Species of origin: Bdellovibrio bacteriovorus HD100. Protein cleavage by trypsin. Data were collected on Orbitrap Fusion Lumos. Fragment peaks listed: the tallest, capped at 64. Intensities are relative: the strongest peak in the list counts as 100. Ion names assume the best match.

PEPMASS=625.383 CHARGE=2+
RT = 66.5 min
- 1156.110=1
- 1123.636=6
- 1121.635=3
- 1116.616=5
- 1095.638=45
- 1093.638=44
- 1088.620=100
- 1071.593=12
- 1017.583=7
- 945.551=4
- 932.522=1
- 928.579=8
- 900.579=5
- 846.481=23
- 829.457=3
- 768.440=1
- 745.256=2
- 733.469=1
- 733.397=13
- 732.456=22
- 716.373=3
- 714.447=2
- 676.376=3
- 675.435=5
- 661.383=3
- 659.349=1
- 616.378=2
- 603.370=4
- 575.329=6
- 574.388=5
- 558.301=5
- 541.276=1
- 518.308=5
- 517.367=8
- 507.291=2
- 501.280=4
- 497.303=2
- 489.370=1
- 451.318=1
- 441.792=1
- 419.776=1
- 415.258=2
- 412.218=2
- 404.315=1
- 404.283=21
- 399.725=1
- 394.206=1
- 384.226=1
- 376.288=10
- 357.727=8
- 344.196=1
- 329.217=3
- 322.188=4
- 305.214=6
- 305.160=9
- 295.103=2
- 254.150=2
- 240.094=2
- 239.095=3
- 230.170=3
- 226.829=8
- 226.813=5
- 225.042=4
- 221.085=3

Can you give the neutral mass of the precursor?
1248.751 Da, found by subtracting 1.00728 from the m/z and multiplying the difference by 2.

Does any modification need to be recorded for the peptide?
Yes, the peptide is modified: a TMTpro tag on the N-terminus.

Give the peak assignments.
y2 (322.19) | y4 (518.31) | y5 (575.33) | y6 (676.38) | y7 (733.40) | y8 (846.48) | b1 (404.28) | b2 (517.37) | b3 (574.39) | b4 (675.44) | b5 (732.46) | b7 (928.58) | y2-NH3 (305.16) | y4-NH3 (501.28) | y5-NH3 (558.30) | y6-NH3 (659.35) | y7-NH3 (716.37) | y8-NH3 (829.46) | b5-H2O (714.45) | a1 (376.29) | a2 (489.37) | a7 (900.58) | prec-H2O++ (616.38) | internal GPV (254.15) | internal PVF (344.20) | tag ion (305.21)

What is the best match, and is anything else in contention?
{"(tmtpro)-VIGTGPVFR": 0.99}

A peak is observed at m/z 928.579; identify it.
The ion b7 accounts for m/z 928.579: the first 7 residues (VIGTGPV), charge 1+.

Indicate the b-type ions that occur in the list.
b1, b2, b3, b4, b5 and b7.